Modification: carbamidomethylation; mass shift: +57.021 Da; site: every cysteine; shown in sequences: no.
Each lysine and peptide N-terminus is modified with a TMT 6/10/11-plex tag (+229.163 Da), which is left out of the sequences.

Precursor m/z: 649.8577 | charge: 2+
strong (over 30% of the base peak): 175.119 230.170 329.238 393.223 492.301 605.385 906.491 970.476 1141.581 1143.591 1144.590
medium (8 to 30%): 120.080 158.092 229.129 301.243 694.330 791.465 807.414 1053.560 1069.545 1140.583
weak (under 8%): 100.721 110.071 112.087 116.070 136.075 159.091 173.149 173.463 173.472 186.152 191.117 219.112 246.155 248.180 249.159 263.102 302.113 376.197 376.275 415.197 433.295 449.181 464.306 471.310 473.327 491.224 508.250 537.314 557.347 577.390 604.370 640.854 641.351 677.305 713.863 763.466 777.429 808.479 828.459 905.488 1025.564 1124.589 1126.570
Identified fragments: R-NH3 immonium 112.087 | F immonium 120.080 | Y immonium 136.075 | y1-NH3 158.092 | W immonium 159.091 | y1 175.119 | internal FA-CO 191.117 | internal FA 219.112 | y2-NH3 229.129 | cleaved tag 230.170 | y2 246.155 | internal DF 263.102 | a1 301.243 | internal WD 302.113 | b1 329.238 | y3-NH3 376.197 | y3 393.223 | internal IWD 415.197 | internal WDF 449.181 | a2 464.306 | y4-NH3 491.224 | b2 492.301 | y4 508.250 | a3 577.390 | b3 605.385 | precursor-H2O^2+ 640.854 | precursor-H2O^2+ isotope 641.351 | y5-NH3 677.305 | y5 694.330 | a4 763.466 | b4 791.465 | y6 807.414 | b5 906.491 | y7 970.476 | a6 1025.564 | b6 1053.560 | b7 1124.589
Likeliest peptide: VYIWDFAR
Est. probability: 99%
Chemical formula: C61[13C]4H92N13[15N]O14
Error: -1.0 ppm
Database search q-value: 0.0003
Protein match: glutamate--tRNA ligase (CTHT_0024950, G0S5P0)
Location: 343-350
Taxon: Chaetomium thermophilum

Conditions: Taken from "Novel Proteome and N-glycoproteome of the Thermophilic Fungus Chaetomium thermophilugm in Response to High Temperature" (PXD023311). This one is from Thermochaetoides thermophila. Sample conditions: strain: CGMCC 3.17990; material: mycelium; medium: CCM medium; time: 3 days growth; temperature: 30, 50 and 55 °C mixed in one TMT set; fraction: 7. Proteins were proteolysed with trypsin. Acquisition: HCD on Q Exactive Plus.